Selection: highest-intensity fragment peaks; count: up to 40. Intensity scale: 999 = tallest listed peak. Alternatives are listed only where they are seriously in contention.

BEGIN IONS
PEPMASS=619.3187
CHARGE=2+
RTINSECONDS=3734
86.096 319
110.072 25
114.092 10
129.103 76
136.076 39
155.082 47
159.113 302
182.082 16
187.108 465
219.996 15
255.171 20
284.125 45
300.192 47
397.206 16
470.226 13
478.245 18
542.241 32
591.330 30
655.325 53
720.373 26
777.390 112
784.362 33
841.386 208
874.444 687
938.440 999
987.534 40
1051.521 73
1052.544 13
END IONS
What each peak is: 182.08 y1 +Y, 542.24 y4 +M[+15.9949]RG, 655.33 y5 +L, 784.36 y6 +E, 841.39 y7 +G, 938.44 y8 +P, 1051.52 y9 +L, 187.11 b2 +SV, 300.19 b3 +L, 478.25 y4-CH4SO, 720.37 y6-CH4SO, 777.39 y7-CH4SO, 874.44 y8-CH4SO, 159.11 a2, 155.08 PG internal, 284.13 PGE internal, 397.21 LPGE internal, 86.10 imm L/I, 136.08 imm Y
Best candidate: SVLPGELM[+15.9949]RGY, 0.99
Elemental formula: C54H88N14O17S
Monoisotopic mass: 1236.6173 Da
Precursor error: +4.5 ppm
Bond coverage: 7 of 10
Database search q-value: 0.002
From protein: Replication factor C subunit 1 (RFC1, P35251)
Protein positions: 942-952
Neutral mass: 1236.623 Da
Residues whose order the peaks leave open: S1-V2, M8-G10

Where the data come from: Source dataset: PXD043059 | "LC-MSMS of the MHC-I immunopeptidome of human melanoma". Sample: Homo sapiens. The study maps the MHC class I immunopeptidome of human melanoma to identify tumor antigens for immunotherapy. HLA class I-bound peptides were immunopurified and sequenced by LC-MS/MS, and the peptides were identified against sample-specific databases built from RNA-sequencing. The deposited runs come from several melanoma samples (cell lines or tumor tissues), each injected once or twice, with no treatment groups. Sample details: extract: MHC class I immunoprecipitated peptides. Note that the peptides were measured with no protease digestion. Acquired on orbitrap.